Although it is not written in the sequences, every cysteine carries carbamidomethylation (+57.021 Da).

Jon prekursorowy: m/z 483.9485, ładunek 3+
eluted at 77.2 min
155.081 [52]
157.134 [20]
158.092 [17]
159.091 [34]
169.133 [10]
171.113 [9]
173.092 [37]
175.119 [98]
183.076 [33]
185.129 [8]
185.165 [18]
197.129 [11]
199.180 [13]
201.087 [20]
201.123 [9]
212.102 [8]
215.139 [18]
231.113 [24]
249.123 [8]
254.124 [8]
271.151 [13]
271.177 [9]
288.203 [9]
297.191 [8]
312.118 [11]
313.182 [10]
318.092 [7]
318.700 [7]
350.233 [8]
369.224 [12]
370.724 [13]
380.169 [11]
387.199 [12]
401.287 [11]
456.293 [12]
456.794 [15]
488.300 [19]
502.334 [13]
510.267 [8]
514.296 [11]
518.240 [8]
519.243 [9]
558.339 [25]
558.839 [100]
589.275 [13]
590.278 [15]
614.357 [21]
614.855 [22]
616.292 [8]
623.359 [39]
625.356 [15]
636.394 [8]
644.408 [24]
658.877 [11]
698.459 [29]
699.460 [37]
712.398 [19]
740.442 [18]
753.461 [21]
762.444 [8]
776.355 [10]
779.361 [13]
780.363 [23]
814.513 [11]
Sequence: RFIAHLPTPLER [good]
Formula: C67H108N20O16 | Precursor mass error: -1.1 ppm | From protein: L-cysteate sulfo-lyase (cuyA, Q5LL69) | Neutral mass: 1448.824 Da
Matched peaks:
175.119  y1
488.300  b4
712.398  y6
158.092  y1-NH3
625.356  b5
514.296  y4
313.182  b5++

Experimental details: Organisms in this study: Alteromonas macleodii and Ruegeria pomeroyi DSS-3. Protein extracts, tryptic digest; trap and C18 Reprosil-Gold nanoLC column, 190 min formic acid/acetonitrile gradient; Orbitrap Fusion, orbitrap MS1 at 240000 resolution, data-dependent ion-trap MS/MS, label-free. Sample conditions: strain: DSS-3; material: cells; medium: glucose + acetate. The sample was digested using trypsin. Analysis was carried out on Orbitrap Fusion.